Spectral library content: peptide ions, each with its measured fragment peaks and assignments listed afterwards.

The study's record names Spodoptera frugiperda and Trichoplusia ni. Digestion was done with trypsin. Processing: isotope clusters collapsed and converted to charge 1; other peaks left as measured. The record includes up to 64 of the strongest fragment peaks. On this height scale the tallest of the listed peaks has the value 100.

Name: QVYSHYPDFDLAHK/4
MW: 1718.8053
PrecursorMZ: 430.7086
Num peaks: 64
120.081 63 immonium F
129.103 6 y1-H2O
130.087 5 y1-NH3
136.076 100 immonium Y
147.113 8 y1
155.118 6
156.077 8
167.055 6
182.129 13
183.113 68
192.077 7
200.140 11 a2
209.103 29 internal AH
210.125 8 b2-H2O
211.108 6 b2-NH3
213.087 19 internal PD
225.098 22 internal SH
234.651 10 y4++
263.102 7 internal DF
266.161 21 y2-H2O
273.135 8 internal HY-CO
284.172 39 y2
301.130 13 internal HY
322.188 10 internal LAH
355.210 45 y3
359.029 22
360.029 49
360.159 7
361.027 54
370.151 13 internal YSH-H2O
376.147 6
388.162 57 internal YSH
437.215 7 internal DLAH
442.208 9
460.218 12 b4-H2O
468.293 36 y4
475.183 21 internal PDFD
513.208 9 internal HYPD
523.230 13
551.221 19
569.283 31
570.273 10
579.271 7
580.258 8
583.321 47 y5
597.279 36 b5-H2O
598.269 18
600.242 18
712.381 5 y6-H2O
730.390 28 y6
732.345 6
733.337 6
760.341 24 b6-H2O
761.329 17 b6-NH3
763.305 30
845.418 24 y7
862.337 8
924.458 13 y8-H2O
942.469 50 y8
972.422 46 b8-H2O
973.411 15 b8-NH3
1025.397 7
1105.529 11 y9
1234.515 19 b10-H2O
Assignment confidence: high, 99%